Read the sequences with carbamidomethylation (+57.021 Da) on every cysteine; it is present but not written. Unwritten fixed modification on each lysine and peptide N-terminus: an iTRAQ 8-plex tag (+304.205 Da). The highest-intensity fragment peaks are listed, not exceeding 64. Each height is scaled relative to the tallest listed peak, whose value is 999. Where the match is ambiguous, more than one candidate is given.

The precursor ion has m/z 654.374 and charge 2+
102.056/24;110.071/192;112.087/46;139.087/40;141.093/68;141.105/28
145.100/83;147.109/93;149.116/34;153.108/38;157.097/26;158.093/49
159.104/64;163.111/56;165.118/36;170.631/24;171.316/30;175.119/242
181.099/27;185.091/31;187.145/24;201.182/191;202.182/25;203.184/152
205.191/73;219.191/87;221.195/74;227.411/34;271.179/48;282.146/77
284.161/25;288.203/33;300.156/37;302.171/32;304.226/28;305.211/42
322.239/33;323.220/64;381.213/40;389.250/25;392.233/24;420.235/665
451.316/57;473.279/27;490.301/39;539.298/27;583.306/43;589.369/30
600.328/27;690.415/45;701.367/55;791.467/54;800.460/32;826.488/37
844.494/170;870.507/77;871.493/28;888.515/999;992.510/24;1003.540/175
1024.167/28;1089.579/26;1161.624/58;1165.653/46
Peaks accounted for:
175.119: y1
288.203: y2
389.250: y3
490.301: y4
589.369: y5
690.415: y6
791.467: y7
888.515: y8
420.235: b1
158.093: y1-NH3
271.179: y2-NH3
473.279: y4-NH3
870.507: y8-H2O
871.493: y8-NH3
600.328: b3-H2O
701.367: b4-H2O
800.460: b5-H2O
282.146: int PTT-H2O
284.161: int TTV-H2O
300.156: int PTT
302.171: int TTV
112.087: R-NH3 immonium
305.211: whole tag
Candidate sequences:
1. DPTTVTTLR (0.99)
Chemical formula: C49[13C]7H98N15[15N]O19 | Calculated monoisotopic mass: 1306.7399 Da | Matched intensity: 53% | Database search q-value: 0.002 | Protein match: Serine/threonine-protein phosphatase 2A 55 kDa regulatory subunit B (PPP2R2A, A0A8C2RU48) | Protein positions: 182-190 | Precursor neutral mass: 1306.733 Da | Residues the ladder does not order: none

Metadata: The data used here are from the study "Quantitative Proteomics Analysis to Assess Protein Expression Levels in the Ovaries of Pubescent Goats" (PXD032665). This sample is of Capra hircus origin. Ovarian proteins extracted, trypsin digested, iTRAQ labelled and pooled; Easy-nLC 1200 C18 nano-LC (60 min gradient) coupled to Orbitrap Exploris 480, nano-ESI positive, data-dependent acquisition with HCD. Sample conditions: strain: Anhui white goat; material: ovary; itraq mix: prepubertal and pubertal ovaries. The digest was prepared with trypsin.